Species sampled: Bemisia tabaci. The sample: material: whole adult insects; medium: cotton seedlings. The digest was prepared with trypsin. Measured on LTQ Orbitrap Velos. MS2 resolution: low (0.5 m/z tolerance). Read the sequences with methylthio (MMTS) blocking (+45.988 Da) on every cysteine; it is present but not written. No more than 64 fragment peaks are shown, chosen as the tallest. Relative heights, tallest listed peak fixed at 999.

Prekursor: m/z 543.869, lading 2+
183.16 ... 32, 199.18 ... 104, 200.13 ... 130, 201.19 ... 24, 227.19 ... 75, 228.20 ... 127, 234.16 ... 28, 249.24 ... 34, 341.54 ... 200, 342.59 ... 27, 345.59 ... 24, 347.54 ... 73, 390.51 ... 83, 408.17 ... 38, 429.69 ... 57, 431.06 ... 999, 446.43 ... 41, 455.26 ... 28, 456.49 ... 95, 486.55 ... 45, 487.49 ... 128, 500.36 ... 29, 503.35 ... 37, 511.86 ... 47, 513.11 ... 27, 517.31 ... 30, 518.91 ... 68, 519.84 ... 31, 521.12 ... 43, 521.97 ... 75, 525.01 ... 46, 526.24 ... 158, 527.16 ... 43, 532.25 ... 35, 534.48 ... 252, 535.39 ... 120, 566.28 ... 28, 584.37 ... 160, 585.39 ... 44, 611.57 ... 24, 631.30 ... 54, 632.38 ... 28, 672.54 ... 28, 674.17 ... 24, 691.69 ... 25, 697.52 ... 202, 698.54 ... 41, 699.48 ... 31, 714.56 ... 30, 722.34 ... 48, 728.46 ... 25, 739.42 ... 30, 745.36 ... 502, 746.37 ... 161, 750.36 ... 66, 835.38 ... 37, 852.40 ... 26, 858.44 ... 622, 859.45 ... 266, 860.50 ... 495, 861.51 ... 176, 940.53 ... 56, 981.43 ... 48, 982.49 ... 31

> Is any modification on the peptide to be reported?
No modification to report.

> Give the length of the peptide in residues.
Peptide length = 9 residues.

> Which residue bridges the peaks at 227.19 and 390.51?
They sit 163.32 apart, and that matches tyrosine (Y) (residue mass 163.06).

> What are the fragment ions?
456.49,y4
584.37,y5
697.52,y6
860.50,y7
431.06,y7²⁺
487.49,y8²⁺
227.19,b2
390.51,b3
503.35,b4
631.30,b5
728.46,b6
940.53,b8
228.20,y2-H2O
199.18,a2
585.39,y5 M+1
632.38,b5 M+1
698.54,y6 M+1
861.51,y7 M+1

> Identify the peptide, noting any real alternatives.
LIYIKPIVK
Probability: 99%

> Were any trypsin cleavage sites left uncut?
Missed sites: 0.